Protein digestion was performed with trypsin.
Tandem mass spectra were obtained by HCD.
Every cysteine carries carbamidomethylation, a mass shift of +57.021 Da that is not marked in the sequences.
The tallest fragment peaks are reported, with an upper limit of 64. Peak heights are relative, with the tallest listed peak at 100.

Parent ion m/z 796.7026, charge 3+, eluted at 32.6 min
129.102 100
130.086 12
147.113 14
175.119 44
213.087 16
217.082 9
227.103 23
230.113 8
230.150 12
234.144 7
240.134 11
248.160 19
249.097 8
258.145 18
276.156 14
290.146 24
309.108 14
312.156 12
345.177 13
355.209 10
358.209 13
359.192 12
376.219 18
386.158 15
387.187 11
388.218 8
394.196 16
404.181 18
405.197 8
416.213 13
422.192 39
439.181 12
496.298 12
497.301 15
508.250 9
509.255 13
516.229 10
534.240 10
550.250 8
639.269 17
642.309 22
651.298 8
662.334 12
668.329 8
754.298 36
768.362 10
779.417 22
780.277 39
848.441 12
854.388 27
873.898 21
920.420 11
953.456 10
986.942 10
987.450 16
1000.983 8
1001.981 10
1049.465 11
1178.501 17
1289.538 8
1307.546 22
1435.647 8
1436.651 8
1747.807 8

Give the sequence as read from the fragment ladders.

The uncharged mass of the precursor at m/z 796.7026 (3+) is 2387.086 Da.

Starting from water plus a proton (19.018), the y series reads from the C-terminus:
y1 147.113: +128.095 = K
y2 276.156: +129.043 = E
y3 405.197: +129.041 = E
y4 534.240: +129.043 = E
y5 662.334: +128.094 = K
y7 920.420: +258.086 = tentatively E + E
y8 1049.465: +129.045 = E
y9 1178.501: +129.036 = E
y10 1307.546: +129.045 = E
y11 1435.647: +128.101 = K
What is left from the last y ion to MH+: 952.45 = a gap, not read here

The b-ion series, read from the N-terminus, with a start of 1.007 (one proton):
b2 230.150: +229.143 = maybe K + T; order not shown
b3 345.177: +115.027 = D
b4 416.213: +71.036 = A
b6 642.309: +226.096 = maybe E + P; order not shown
b8 854.388: +212.079 = maybe D + P; order not shown
b9 953.456: +99.068 = V

Putting the steps together: [229.143]DA[226.096][212.079]VKEEE[258.086]KEEEK. This is not a full sequence.

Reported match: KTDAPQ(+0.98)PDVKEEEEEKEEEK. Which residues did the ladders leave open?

229.143 = KT (calculated 229.143)
226.096 = PQ(+0.98) (calculated 226.095)
212.079 = PD (calculated 212.080)
258.086 = EE (calculated 258.085)
Calculated mass 2387.086 Da; observed 2387.086 Da.

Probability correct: 99%
Identified fragments:
y1-18 129.102
b8 854.388
b6 642.309
y10 1307.546
y14(2+) 873.898
y2-18 258.145
y9 1178.501
y16(2+) M+1 987.450
y2 276.156
y1 147.113
b3 345.177
b4 416.213
b2 230.150
internal-PDV 312.156
y5 662.334
y1-17 130.086
internal-PQ(+0.98)PD 439.181
y8 1049.465
y3-18 387.187
y7 920.420
y4-18 516.229
b9 953.456
y4 534.240
y16(2+) 986.942
a4 388.218
y11 M+1 1436.651
y11 1435.647
y10-18 1289.538
y3 405.197